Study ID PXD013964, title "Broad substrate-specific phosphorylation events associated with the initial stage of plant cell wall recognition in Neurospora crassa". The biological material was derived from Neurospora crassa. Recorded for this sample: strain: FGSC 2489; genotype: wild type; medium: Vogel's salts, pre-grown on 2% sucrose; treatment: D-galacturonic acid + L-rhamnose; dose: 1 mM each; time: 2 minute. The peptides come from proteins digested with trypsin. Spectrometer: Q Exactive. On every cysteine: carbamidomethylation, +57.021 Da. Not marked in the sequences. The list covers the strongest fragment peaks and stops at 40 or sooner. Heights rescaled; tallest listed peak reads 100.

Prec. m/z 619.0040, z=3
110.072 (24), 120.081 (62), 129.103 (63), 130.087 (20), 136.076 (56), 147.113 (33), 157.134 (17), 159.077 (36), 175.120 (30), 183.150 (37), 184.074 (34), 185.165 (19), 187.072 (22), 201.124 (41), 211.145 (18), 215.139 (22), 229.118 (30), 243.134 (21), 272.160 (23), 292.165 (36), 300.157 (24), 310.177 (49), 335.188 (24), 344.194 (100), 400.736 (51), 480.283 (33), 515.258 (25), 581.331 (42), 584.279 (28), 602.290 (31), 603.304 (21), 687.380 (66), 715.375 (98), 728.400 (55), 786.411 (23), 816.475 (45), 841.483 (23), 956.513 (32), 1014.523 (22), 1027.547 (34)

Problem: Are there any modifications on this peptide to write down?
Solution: The answer is no.

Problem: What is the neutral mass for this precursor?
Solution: M = (m/z − 1.00728) × 3 = 1853.990 Da.

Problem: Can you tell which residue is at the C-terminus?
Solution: Lysine (K).

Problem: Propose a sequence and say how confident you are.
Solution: KRDDSIIADLFTGLYK (99%)

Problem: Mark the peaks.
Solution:
715.375	b6
687.380	a6
129.103	y1-H2O
120.081	immonium F
136.076	immonium Y
728.400	y6
310.177	y2
581.331	y5
201.124	int. SI
292.165	y2-H2O
159.077	int. TG
1027.547	y9
480.283	y4
147.113	y1
956.513	y8
602.290	b5
229.118	int. DL
584.279	b5-H2O
515.258	b4
300.157	int. IAD
272.160	int. TGL
841.483	y7
187.072	int. AD
1014.523	b9
130.087	y1-NH3

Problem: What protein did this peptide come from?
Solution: ubiquitinyl hydrolase 1 (NCU00480, Q7RWU7), residues 586 to 601.

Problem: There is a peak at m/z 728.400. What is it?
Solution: m/z: 728.400 | Ion: y6 | Description: the last 6 residues (FTGLYK), charge 1+